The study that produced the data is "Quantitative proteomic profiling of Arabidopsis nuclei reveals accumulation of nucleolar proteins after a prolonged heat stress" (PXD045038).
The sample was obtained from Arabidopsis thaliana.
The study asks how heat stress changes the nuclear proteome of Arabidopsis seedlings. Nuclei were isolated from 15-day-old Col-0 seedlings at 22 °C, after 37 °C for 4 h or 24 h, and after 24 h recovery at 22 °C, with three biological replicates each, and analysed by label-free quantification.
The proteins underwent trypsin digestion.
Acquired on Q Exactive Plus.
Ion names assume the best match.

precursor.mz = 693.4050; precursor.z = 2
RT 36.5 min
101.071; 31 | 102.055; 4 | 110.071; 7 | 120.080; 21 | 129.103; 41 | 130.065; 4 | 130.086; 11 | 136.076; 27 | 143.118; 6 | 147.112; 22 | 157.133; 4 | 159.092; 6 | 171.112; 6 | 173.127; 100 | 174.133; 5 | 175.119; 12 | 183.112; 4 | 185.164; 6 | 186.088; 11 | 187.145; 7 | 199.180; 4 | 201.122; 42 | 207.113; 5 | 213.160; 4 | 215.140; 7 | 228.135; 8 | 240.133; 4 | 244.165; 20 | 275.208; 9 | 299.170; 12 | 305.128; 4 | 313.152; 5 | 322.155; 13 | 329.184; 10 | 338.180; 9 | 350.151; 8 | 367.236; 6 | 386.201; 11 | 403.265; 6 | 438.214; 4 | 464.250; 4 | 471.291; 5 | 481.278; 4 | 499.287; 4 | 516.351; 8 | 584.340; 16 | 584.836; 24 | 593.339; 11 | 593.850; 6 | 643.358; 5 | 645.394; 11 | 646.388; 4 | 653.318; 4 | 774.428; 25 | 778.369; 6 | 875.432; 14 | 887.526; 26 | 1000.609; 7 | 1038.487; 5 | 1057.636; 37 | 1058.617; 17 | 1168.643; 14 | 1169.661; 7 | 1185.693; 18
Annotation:
147.112	y1 +K
275.208	y2 +K
403.265	y3 +Q
516.351	y4 +L
645.394	y5 +E
774.428	y6 +E
887.526	y7 +I
1000.609	y8 +L
1057.636	y9 +G
1185.693	y10 +Q
593.339	y10 2+
201.122	b2 +TV
329.184	b3 +Q
386.201	b4 +G
499.287	b5 +L
129.103	y1-H2O
130.086	y1-NH3
1168.643	y10-NH3
584.340	y10-H2O 2+
584.836	y10-NH3 2+
183.112	b2-H2O
481.278	b5-H2O
173.127	a2
471.291	a5
143.118	internal GL-CO
171.112	internal GL
186.088	internal QG
228.135	internal VQ
299.170	internal QGL
101.071	Q immonium
102.055	E immonium
174.133	a2 iso1
Top candidate: TVQGLIEELQKK
Posterior probability: 0.99
Modifications: none | Formula: C61H108N16O20 | Precursor error: +2.1 ppm | Bond coverage: 10 of 11 | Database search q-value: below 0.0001 | Order taken from the database: T1-V2